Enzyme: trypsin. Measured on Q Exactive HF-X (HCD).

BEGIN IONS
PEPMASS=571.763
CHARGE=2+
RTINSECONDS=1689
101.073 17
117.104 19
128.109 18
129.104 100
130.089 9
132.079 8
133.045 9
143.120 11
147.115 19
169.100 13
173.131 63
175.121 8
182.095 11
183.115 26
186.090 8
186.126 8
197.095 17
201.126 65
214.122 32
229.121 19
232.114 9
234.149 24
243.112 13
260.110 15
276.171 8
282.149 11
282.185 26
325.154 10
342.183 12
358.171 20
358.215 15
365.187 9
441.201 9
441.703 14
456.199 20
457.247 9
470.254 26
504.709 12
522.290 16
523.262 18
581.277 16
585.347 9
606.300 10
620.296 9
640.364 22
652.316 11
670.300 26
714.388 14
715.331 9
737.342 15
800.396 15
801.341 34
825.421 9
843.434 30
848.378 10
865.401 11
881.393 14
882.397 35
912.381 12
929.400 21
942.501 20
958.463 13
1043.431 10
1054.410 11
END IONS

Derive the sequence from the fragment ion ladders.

Precursor m/z 571.763 at 2+ works out to 1141.511 Da neutral mass.

Take water plus a proton (19.018) as the start and read the y series from the C-terminus:
y1 147.115: +128.097 = K
y2 234.149: +87.034 = S
y3 365.187: +131.038 = M
y5 523.262: +158.075 = a gap consistent with A + S, or G + T
y6 670.300: +147.038 = M(+15.99)
y7 801.341: +131.041 = M
y8 929.400: +128.059 = Q
From the end of the y ladder to the whole peptide (MH+): 213.12 = a gap consistent with G + R, or N + V

b ions: N-terminus first, starting mass one proton (1.007):
b2 214.122: +213.115 = a gap consistent with G + R, or N + V
b3 342.183: +128.061 = Q

Combined: {213.115}QMM[Oxidation]{158.075}MSK. These steps give only the mass of each gap.

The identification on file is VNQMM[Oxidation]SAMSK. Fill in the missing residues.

- VN: calculated 213.111, observed 213.115
- SA: calculated 158.069, observed 158.075
Total: 1141.493 Da calculated, 1141.511 Da from the precursor.

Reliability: 98%
Fragment annotation: 147.12 = y1+ | 234.15 = y2+ | 365.19 = y3+ | 523.26 = y5+ | 670.30 = y6+ | 801.34 = y7+ | 929.40 = y8+ | 214.12 = b2+ | 342.18 = b3+ | 129.10 = y1-H2O+ | 130.09 = y1-NH3+ | 606.30 = y6-CH4SO+ | 737.34 = y7-CH4SO+ | 865.40 = y8-CH4SO+ | 912.38 = y8-NH3+ | 197.10 = b2-NH3+ | 325.15 = b3-NH3+ | 456.20 = b4-NH3+ | 186.13 = a2+ | 101.07 = Imm-Q